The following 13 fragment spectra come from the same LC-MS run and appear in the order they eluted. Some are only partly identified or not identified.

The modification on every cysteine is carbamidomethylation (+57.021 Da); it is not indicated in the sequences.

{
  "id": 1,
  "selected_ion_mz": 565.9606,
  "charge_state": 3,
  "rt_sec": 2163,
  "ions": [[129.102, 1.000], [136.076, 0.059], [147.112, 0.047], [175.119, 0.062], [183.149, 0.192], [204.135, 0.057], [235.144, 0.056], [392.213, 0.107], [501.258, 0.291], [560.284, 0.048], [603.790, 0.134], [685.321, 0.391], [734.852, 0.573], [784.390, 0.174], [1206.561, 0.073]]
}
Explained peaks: y1+ +K at 147.112, y2+ +G at 204.135, y4+ +TS at 392.213, y12+ at 1206.561, y12++ at 603.790, y13++ +Y at 685.321, y14++ +V at 734.852, y15++ +V at 784.390, y1-H2O+ at 129.102, prec-NH3+++ at 560.284, immonium Y at 136.076
Candidate: KVVYTENAARGDTSGK 90%
Intensity explained: 82%
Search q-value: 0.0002
Observed mass: 1694.860 Da

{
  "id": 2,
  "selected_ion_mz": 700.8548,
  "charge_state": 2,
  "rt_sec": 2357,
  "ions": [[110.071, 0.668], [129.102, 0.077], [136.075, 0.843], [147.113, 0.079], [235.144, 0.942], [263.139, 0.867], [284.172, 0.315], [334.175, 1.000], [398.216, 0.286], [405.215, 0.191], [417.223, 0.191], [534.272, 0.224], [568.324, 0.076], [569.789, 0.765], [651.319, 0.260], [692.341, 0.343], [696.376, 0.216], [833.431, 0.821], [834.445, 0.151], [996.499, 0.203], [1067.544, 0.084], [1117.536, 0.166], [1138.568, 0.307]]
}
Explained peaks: y1+ +K at 147.113, y2+ +H at 284.172, y3+ +N at 398.216, y5+ +AV at 568.324, y6+ +Q at 696.376, y7+ +H at 833.431, y7++ at 417.223, y8+ +Y at 996.499, y9+ +A at 1067.544, y9++ at 534.272, y10+ +A at 1138.568, y10++ at 569.789, y11++ +Y at 651.319, b2+ +VY at 263.139, b3+ +A at 334.175, b4+ +A at 405.215, b10+ at 1117.536, y1-H2O+ at 129.102, a2+ at 235.144, prec-NH3++ at 692.341, immonium H at 110.071, immonium Y at 136.075
Candidate: VYAAYHQAVNHK 99%
Intensity explained: 98%
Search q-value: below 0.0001
Observed mass: 1399.695 Da

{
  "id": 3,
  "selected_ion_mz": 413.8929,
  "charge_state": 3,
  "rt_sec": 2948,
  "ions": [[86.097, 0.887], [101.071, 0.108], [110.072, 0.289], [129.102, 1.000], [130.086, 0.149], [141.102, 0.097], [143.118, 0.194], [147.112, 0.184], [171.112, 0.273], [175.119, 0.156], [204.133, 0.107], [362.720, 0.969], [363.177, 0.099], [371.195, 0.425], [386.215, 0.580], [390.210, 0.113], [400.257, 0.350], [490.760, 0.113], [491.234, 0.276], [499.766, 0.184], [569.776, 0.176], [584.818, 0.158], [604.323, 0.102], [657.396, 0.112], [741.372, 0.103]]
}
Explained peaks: y1+ +R at 175.119, y3+ +GM at 363.177, y4+ +Q at 491.234, y5+ +I at 604.323, y6+ +H at 741.372, y8++ +EK at 499.766, y10++ +GI at 584.818, y10+++ at 390.210, b4+ at 371.195, y8-H2O++ at 490.760, a2+ at 101.071, GI-CO internal at 143.118, GI internal at 171.112, immonium L/I at 86.097, immonium H at 110.072
Candidate: AGIEKHIQGMR 99%
Intensity explained: 48%
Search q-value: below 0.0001
Observed mass: 1238.657 Da

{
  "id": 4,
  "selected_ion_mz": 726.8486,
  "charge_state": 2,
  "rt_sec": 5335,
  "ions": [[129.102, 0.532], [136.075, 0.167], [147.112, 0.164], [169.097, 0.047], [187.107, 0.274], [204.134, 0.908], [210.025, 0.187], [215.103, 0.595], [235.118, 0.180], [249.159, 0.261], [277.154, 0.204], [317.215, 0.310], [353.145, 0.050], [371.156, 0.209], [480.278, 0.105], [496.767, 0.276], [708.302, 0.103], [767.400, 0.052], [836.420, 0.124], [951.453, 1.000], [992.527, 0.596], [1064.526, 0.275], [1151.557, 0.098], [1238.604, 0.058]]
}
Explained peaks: y1+ +K at 147.112, y2+ +G at 204.134, y3+ +L at 317.215, y4+ +Y at 480.278, y7+ +NQN at 836.420, y8+ +D at 951.453, y9+ +I at 1064.526, y10+ +S at 1151.557, y11+ +S at 1238.604, b2+ +VD at 215.103, y1-H2O+ at 129.102, b4-H2O+ at 371.156, a2+ at 187.107, YL-CO internal at 249.159, YL internal at 277.154, immonium Y at 136.075
Candidate: VDSSIDNQNYLGK 99%
Intensity explained: 78%
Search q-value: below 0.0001
Observed mass: 1451.683 Da

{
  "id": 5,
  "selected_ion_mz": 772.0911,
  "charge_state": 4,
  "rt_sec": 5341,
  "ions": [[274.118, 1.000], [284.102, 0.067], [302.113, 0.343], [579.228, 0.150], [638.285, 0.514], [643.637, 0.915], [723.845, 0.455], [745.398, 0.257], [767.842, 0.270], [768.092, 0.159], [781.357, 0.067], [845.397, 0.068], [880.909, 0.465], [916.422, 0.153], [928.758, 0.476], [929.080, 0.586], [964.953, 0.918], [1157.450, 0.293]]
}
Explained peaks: y7+ at 638.285, y14++ at 723.845, y15++ +D at 781.357, y16++ +Q at 845.397, y17++ +A at 880.909, y18++ +A at 916.422, y19++ +P at 964.953, y19+++ at 643.637, y27+++ at 928.758, b2+ +DW at 302.113, b10+ at 1157.450, b10++ at 579.228, b2-H2O+ at 284.102, a2+ at 274.118, prec-NH3++++ at 767.842, prec-NH3++++ iso1 at 768.092
Candidate: DWDDDKHSGTPAAQDERPESPIGGPAAEH 90%
Intensity explained: 88%
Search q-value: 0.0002
Observed mass: 3084.335 Da

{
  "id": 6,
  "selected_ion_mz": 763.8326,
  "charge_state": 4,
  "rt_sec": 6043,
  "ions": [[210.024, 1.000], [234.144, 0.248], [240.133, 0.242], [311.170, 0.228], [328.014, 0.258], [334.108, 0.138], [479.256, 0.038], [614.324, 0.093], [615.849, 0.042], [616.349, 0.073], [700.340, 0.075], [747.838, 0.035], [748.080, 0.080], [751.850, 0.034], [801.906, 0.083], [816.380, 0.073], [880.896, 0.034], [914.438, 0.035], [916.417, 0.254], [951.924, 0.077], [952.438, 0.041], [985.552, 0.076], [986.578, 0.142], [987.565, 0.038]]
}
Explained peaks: y14++ at 751.850, y15++ +E at 816.380, y16++ +E at 880.896, y17++ +A at 916.417, y18++ +A at 951.924, b3+ +M(ox)GE at 334.108
Candidate: M(ox)GEAQDKMNEAAEENAEAAKDQAEAEQK 50% or MGEAQDKM(ox)NEAAEENAEAAKDQAEAEQK 10%
These differ only in where the modification sits.
Observed mass: 3051.301 Da

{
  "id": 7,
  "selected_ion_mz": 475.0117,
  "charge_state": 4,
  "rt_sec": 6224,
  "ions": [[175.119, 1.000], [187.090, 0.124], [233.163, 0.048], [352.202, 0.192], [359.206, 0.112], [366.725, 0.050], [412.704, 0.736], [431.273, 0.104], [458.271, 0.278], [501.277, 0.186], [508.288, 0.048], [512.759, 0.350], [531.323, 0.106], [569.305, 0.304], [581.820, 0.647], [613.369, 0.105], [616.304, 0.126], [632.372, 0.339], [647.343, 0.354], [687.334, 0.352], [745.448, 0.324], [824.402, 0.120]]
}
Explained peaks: y1+ +R at 175.119, y3+ +PS at 359.206, y5+ +AA at 501.277, y6+ +D at 616.304, y7+ +A at 687.334, y8+ +H at 824.402, y8++ at 412.704, y10++ +SI at 512.759, y11++ +I at 569.305, b6+ at 613.369, b12-H2O++ at 632.372
Candidate: KKGADLFISIHADAAPSR 99%
Intensity explained: 62%
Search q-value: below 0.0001
Observed mass: 1896.018 Da

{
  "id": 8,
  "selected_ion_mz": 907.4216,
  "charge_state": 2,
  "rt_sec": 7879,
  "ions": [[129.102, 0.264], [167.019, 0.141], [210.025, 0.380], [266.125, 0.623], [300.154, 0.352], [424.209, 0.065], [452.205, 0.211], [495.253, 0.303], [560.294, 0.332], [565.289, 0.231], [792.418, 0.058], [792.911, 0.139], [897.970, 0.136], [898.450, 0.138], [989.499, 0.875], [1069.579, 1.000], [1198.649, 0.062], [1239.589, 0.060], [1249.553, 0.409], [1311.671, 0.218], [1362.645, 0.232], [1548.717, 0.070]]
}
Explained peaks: y11+ at 1249.553, y12+ +L at 1362.645, y13+ +W at 1548.717, b3+ +AGH at 266.125, b4+ +W at 452.205, b5+ +L at 565.289, y1-H2O+ at 129.102, a4+ at 424.209
Candidate: AGHWLGMDVHDVGEYK 60%
Observed mass: 1812.829 Da

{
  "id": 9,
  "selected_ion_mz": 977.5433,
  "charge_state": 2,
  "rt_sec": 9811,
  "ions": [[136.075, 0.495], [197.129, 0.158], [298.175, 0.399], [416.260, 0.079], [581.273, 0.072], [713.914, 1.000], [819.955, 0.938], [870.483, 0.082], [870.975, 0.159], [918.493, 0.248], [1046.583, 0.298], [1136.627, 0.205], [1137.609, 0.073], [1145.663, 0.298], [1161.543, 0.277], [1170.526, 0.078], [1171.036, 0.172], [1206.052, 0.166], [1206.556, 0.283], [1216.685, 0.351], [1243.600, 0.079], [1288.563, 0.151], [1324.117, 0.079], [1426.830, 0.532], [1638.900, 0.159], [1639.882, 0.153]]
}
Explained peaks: y9+ at 1046.583, y10+ +V at 1145.663, y11+ +A at 1216.685, y13+ +PI at 1426.830, y13++ at 713.914, y15+ +PD at 1638.900, y15++ at 819.955, y16++ +T at 870.483, b2-H2O+ at 197.129, b3-H2O+ at 298.175
Candidate: LTTPDPIAVQSTLNDLKK 85%
Intensity explained: 60%
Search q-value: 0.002
Observed mass: 1953.072 Da

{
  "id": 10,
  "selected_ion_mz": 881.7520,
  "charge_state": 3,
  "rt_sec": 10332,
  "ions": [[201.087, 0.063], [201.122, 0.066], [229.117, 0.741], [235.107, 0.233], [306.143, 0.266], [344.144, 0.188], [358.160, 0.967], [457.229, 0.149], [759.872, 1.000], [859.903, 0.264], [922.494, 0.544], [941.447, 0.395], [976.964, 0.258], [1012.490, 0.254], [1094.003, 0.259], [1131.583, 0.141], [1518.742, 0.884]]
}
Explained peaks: y14+ at 1518.742, y14++ at 759.872, y16++ +AE at 859.903, y17++ +Y at 941.447, y18++ +A at 976.964, y19++ +A at 1012.490, y20++ +Y at 1094.003, b2+ +LD at 229.117, b3+ +E at 358.160, b4+ +V at 457.229, a2+ at 201.122, AE internal at 201.087, YA internal at 235.107, YAA internal at 306.143, DEV internal at 344.144
Candidate: LDEVYAAYAEPDADFDKLAAEQAK 90%
Intensity explained: 90%
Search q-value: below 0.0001
Observed mass: 2642.234 Da

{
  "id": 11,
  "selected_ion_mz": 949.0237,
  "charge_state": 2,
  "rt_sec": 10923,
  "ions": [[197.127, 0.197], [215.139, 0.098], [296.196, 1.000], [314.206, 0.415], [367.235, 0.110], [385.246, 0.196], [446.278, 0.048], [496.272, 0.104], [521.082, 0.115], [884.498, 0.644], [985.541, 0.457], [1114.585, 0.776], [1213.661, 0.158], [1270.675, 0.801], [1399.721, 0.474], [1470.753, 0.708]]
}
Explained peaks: y3+ +WLK at 446.278, y8+ at 884.498, y9+ +T at 985.541, y10+ +E at 1114.585, y11+ +V at 1213.661, y12+ +G at 1270.675, y13+ +E at 1399.721, y14+ +A at 1470.753, b2+ +IT at 215.139, b3+ +V at 314.206, b2-H2O+ at 197.127, b3-H2O+ at 296.196, TVIA internal at 385.246
Candidate: ITVIAEGVETPAQAAWLK 99%
Intensity explained: 95%
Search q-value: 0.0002
Observed mass: 1896.033 Da

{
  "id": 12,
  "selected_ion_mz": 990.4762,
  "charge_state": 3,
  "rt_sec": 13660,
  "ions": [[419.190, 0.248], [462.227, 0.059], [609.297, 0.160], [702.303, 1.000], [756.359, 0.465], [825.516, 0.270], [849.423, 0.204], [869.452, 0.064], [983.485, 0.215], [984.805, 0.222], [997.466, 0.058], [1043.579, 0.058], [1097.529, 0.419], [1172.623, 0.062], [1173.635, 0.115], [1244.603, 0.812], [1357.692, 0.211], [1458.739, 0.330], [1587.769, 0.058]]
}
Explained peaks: y4+ at 462.227, y5+ +F at 609.297, y6+ +F at 756.359, y7+ +L at 869.452, y8+ +N at 983.485, y9+ +N at 1097.529, y10+ +F at 1244.603, y11+ +L at 1357.692, y12+ +T at 1458.739, y13+ +E at 1587.769, b3+ +MMR at 419.190, b6+ +PGE at 702.303, b9+ +PPT at 997.466, prec-NH3+++ at 984.805
Candidate: MMRPGEPPTKDAAETLFNNLFFSAER 99%
Intensity explained: 86%
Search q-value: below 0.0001
Observed mass: 2968.407 Da

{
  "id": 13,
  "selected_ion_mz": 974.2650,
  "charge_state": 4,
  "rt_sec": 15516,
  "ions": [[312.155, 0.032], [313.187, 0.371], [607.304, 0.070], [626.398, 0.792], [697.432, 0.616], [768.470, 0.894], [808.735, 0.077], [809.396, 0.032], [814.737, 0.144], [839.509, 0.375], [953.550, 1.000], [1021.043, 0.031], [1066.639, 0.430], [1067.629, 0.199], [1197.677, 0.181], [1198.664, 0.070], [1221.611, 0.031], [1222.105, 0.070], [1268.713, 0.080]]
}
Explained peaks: y6+ at 626.398, y7+ +A at 697.432, y8+ +A at 768.470, y9+ +A at 839.509, y10+ +N at 953.550, y11+ +I at 1066.639, y12+ +M at 1197.677, y13+ +A at 1268.713, b3+ +QLA at 313.187, b20++ at 1021.043, b24++ at 1221.611, b6-NH3+ at 607.304, PDV internal at 312.155, b24++ iso1 at 1222.105
Candidate: QLAPDVIVNAAAYTAVDKAESDQALAAMINAAAPAVLAR 90%
Intensity explained: 91%
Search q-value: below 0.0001
Observed mass: 3893.031 Da

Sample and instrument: This one is from Pseudomonas putida KT2440. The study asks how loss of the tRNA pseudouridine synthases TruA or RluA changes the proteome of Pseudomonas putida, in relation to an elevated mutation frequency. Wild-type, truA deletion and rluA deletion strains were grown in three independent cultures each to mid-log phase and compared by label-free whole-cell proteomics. Recorded for this sample: strain: PaW85 (KT2440 isogenic); material: whole cells; genotype: wild type; medium: M9 glucose + casamino acids; time: mid-log phase. Peptides were generated by digestion with trypsin. Instrument | LTQ Orbitrap XL.